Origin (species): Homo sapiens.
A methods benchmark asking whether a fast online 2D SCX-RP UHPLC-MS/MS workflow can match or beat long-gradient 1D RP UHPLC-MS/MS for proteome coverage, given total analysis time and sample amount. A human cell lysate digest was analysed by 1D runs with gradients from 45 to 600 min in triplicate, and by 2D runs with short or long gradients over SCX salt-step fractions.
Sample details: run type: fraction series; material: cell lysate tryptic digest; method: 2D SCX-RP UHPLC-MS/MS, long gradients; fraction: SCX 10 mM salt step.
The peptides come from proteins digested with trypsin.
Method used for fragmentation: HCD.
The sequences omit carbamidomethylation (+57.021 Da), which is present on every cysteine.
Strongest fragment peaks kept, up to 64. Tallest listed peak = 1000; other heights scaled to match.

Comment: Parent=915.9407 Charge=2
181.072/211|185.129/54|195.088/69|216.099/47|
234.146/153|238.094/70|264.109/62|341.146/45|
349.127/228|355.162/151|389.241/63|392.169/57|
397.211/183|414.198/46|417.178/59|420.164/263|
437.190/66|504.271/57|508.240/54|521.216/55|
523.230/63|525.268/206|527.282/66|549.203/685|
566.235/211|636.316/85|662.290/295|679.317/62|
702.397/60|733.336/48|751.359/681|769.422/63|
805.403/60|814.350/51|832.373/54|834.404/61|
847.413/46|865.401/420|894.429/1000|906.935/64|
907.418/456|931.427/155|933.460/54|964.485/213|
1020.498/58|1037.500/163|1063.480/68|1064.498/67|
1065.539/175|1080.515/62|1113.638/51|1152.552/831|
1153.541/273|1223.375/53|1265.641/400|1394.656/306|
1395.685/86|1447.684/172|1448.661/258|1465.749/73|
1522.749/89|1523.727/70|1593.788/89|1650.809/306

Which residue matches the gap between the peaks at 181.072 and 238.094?
Observed 57.022, residue mass 57.021, matched to glycine (G).

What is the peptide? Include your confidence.
(+43.01)-HGAGAEISTVNPEQYSK
Conf.: 99%

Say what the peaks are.
181.072 = b1+, 234.146 = y2+, 238.094 = b2+, 341.146 = internal NPE, 355.162 = internal PEQ, 397.211 = y3+, 437.190 = b5+, 508.240 = y4-NH3+, 525.268 = y4+, 566.235 = b6+, 679.317 = b7+, 751.359 = y6+, 865.401 = y7+, 906.935 = p-H2O++, 907.418 = p-NH3++, 964.485 = y8+, 1063.480 = b11-NH3+, 1065.539 = y9+, 1080.515 = b11+, 1152.552 = y10+, 1265.641 = y11+, 1394.656 = y12+, 1447.684 = y13-H2O+, 1522.749 = y14+, 1593.788 = y15+, 1650.809 = y16+

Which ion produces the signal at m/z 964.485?
m/z 964.485 is due to y8+, that is, the last 8 residues (VNPEQYSK), charge 1+.